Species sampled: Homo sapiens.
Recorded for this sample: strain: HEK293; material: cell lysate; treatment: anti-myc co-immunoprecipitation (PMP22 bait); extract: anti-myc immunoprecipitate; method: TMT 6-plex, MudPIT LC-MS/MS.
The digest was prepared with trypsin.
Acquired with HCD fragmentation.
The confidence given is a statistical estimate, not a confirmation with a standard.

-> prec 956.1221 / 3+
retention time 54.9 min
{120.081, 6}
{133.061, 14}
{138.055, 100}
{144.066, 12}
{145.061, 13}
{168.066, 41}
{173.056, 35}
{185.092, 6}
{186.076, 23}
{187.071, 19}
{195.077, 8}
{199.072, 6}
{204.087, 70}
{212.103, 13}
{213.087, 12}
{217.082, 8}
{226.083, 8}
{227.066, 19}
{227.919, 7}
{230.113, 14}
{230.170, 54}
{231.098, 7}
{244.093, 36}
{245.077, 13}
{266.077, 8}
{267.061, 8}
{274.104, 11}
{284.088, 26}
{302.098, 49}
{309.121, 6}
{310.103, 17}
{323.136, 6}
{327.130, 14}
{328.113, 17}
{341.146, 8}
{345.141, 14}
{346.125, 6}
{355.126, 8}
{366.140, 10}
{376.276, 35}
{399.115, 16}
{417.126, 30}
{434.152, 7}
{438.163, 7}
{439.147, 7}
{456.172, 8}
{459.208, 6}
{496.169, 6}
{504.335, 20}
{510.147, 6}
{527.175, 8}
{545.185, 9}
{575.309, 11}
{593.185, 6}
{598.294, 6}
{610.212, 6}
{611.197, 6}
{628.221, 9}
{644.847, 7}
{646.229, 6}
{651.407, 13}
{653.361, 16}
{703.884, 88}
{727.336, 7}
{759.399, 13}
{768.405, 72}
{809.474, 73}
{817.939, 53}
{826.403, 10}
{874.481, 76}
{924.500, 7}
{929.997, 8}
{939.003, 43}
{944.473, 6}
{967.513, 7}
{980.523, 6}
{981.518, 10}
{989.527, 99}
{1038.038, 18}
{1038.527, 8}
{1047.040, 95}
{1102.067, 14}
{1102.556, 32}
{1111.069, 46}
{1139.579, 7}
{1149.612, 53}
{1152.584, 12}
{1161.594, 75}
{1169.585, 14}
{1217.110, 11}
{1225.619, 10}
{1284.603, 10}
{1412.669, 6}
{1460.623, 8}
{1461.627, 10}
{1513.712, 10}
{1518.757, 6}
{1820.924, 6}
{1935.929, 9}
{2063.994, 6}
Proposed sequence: DGEDQTQDTELVETRPAGDGTFQK[TMT6plex] (99%)
Modifications: a TMT 6/10/11-plex tag on K24; Molecular formula: C116[13C]4H189N32[15N]O48; Calculated monoisotopic mass: 2865.3467 Da; Precursor error: -0.8 ppm; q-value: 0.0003
Assigned peaks: y1 at 376.276; y2 at 504.335; y3 at 651.407; y5 at 809.474; y6 at 924.500; y7 at 981.518; y9 at 1149.612; y9(2+) at 575.309; y10(2+) at 653.361; y11(2+) at 703.884; y12(2+) at 768.405; y13(2+) at 817.939; y14(2+) at 874.481; y15(2+) at 939.003; y16(2+) at 989.527; y17(2+) at 1047.040; y18(2+) at 1111.069; y19(2+) at 1161.594; y20(2+) at 1225.619; b2 at 173.056; b3 at 302.098; b4 at 417.126; b5 at 545.185; b6 at 646.229; y10-NH3(2+) at 644.847; y12-H2O(2+) at 759.399; y15-H2O(2+) at 929.997; y16-H2O(2+) at 980.523; y17-H2O(2+) at 1038.038; y17-NH3(2+) at 1038.527; y18-H2O(2+) at 1102.067; y18-NH3(2+) at 1102.556; y19-H2O(2+) at 1152.584; y20-NH3(2+) at 1217.110; b3-H2O at 284.088; b4-H2O at 399.115; b5-H2O at 527.175; b6-H2O at 628.221; a2 at 145.061; a3 at 274.104; int. GE at 187.071; int. DT-H2O at 199.072; int. QT-H2O at 212.103; int. TE-H2O at 213.087; int. DT at 217.082; int. ED-H2O at 227.066; int. QT at 230.113; int. TE at 231.098; int. DQ at 244.093; int. ED at 245.077; int. DQT-H2O at 327.130; int. DTE-H2O at 328.113; int. PAGD at 341.146; int. DQT at 345.141; int. DTE at 346.125; int. DTEL at 459.208; imm(F) at 120.081; tag ion at 230.170